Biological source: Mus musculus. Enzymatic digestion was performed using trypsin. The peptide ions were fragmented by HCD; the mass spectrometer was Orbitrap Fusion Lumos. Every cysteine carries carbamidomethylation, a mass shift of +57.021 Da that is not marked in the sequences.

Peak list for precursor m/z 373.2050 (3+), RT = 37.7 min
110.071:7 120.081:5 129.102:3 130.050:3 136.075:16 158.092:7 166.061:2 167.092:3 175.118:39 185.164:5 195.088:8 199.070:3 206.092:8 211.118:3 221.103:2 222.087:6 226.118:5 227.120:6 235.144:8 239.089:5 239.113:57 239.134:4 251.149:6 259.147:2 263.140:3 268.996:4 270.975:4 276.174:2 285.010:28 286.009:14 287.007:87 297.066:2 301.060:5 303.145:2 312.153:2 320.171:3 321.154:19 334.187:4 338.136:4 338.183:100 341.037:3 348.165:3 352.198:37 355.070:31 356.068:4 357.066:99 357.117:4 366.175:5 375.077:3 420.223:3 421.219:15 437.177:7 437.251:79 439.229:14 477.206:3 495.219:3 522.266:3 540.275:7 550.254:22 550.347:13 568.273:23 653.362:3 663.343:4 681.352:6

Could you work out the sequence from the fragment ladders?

With a charge of 3+, the precursor at m/z 373.2050 amounts to 1116.593 Da as a neutral molecule.

y series, read from the C-terminus, starting from water plus a proton (19.018):
y1 175.118: +156.100 = R
y2 338.183: +163.065 = Y
y3 437.251: +99.068 = V
Remainder from the last y ion to MH+: 680.35 = a gap, not read here

For the b series, read from the N-terminus and start from a proton (1.007):
b2 239.113: +238.106 = a gap (could be H + T, in either order)
b3 352.198: +113.085 = L/I
b4 439.229: +87.031 = S
b5 568.273: +129.044 = E
b6 681.352: +113.079 = L/I
From the last b ion to the whole peptide (MH+, less water): 418.24 = a gap, not read here

These steps get as far as [238.106]LSELVYR, leaving the gaps open. Leu and Ile weigh the same, so both are written L.

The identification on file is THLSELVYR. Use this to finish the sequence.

TH accounts for the 238.106 gap (calc. 238.107).
The whole peptide comes to 1116.593 Da, against 1116.593 measured.

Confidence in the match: confident, 99%
Assigned peaks: 338.18 y2; 437.25 y3; 239.11 b2; 175.12 y1; 352.20 b3; 568.27 b5; 321.15 y2-NH3; 136.08 imm. Y; 421.22 b4-H2O; 439.23 b4; 235.14 int. VY-CO; 110.07 imm. H; 158.09 y1-NH3; 540.28 a5; 681.35 b6; 251.15 int. HL; 663.34 b6-H2O; 334.19 b3-H2O; 320.17 y2-H2O; 263.14 int. VY; 211.12 a2; 653.36 a6; 420.22 y3-NH3; 221.10 b2-H2O